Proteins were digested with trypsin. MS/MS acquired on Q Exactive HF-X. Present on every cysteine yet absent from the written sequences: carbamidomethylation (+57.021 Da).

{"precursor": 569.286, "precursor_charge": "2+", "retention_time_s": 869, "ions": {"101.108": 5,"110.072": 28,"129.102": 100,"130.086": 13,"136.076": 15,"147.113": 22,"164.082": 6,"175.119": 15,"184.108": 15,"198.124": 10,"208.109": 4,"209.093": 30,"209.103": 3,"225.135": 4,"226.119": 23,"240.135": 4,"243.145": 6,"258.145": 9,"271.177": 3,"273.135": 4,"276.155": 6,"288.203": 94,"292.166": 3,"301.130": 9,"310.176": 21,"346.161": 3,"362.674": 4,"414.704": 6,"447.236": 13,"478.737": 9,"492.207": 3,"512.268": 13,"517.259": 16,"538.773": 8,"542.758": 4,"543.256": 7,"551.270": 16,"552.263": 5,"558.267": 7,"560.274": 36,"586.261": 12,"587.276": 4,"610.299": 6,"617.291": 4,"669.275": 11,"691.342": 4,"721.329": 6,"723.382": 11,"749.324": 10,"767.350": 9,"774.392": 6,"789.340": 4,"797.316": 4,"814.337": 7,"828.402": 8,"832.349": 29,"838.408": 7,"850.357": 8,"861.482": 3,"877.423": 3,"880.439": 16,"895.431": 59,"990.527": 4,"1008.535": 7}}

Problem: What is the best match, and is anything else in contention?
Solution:
- NKGDLYHYK (prob. 99%)

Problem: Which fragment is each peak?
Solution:
m/z 101.108: Imm-K
m/z 110.072: Imm-H
m/z 129.102: y(1)-H2O
m/z 130.086: y(1)-NH3
m/z 136.076: Imm-Y
m/z 147.113: y(1)
m/z 225.135: b(2)-H2O
m/z 226.119: b(2)-NH3
m/z 243.145: b(2)
m/z 292.166: y(2)-H2O
m/z 310.176: y(2)
m/z 414.704: b(7)++
m/z 447.236: y(3)
m/z 512.268: y(8)++
m/z 610.299: y(4)
m/z 691.342: b(6)
m/z 723.382: y(5)
m/z 828.402: b(7)
m/z 838.408: y(6)
m/z 877.423: y(7)-H2O
m/z 895.431: y(7)
Likely also present: KKINDYVEK (2+), giving y(2) 276.155, b(7) 861.482, y(7) 880.439, b(8) 990.527, y(8) 1008.535